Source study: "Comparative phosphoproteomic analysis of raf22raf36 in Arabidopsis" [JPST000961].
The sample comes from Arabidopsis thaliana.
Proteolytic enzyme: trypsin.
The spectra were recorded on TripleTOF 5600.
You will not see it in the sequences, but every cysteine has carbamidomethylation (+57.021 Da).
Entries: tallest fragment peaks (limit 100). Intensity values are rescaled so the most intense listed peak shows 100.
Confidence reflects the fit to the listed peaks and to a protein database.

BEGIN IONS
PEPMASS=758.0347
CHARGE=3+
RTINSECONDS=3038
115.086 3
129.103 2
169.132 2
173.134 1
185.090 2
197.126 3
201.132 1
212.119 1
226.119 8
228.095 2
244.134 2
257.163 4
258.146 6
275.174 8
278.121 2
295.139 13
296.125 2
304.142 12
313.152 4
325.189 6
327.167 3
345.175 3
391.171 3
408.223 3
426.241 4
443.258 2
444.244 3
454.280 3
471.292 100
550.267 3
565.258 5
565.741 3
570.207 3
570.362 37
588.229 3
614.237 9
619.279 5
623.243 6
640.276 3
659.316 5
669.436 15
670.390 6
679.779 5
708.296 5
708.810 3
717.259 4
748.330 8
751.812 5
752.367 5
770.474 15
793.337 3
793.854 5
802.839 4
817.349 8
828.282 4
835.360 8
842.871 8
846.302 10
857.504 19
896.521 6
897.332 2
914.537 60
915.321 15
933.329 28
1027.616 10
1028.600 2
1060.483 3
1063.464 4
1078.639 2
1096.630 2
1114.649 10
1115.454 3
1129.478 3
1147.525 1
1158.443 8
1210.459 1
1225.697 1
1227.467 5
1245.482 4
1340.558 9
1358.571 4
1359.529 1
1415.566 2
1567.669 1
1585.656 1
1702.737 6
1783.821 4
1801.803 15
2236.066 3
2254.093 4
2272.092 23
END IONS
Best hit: S(ph)PHSVEESPQSLGSTVVPVQK
Confidence in the match: 0.60
Competing matches: SPHS(ph)VEESPQSLGSTVVPVQK (0.35)
Neutral mass: 2271.082 Da
Interpreted peaks (best match): y(1)-18 at 129.103, int(PQ) at 226.119, y(2)-18 at 257.163, y(2)-17 at 258.146, y(2) at 275.174, int(SPQ-18) at 295.139, b(3)-98 at 304.142, int(SPQ) at 313.152, int(PVQ) at 325.189, int(SLGS) at 345.175, b(4)-98 at 391.171, y(4) at 471.292, b(5)-18 at 570.207, y(5) at 570.362, b(5) at 588.229, b(11)-18(2+) at 614.237, b(6)-98 at 619.279, b(11)(2+) at 623.243, b(13)-98(2+) at 659.316, y(6) at 669.436, y(13)(2+) at 670.390, b(12)(2+) at 679.779, b(13)(2+) at 708.296, b(6) at 717.259, b(7)-98 at 748.330, b(14)(2+) at 751.812, p-17(3+) at 752.367, y(7) at 770.474, b(15)-18(2+) at 793.337, b(7)-18 at 828.282, b(8)-98 at 835.360, b(16)-18(2+) at 842.871, b(7) at 846.302, y(8) at 857.504, y(9)-18 at 896.521, y(9) at 914.537, b(8)-18 at 915.321, b(8) at 933.329, y(10) at 1027.616, b(10)-98 at 1060.483, y(11)-18 at 1096.630, y(11) at 1114.649, b(10) at 1158.443, y(12)-17 at 1225.697, b(11)-18 at 1227.467, b(11) at 1245.482, b(12)-18 at 1340.558, b(12) at 1358.571, b(13) at 1415.566, b(15)-18 at 1585.656, b(16) at 1702.737, b(17)-18 at 1783.821, b(17) at 1801.803, p at 2272.092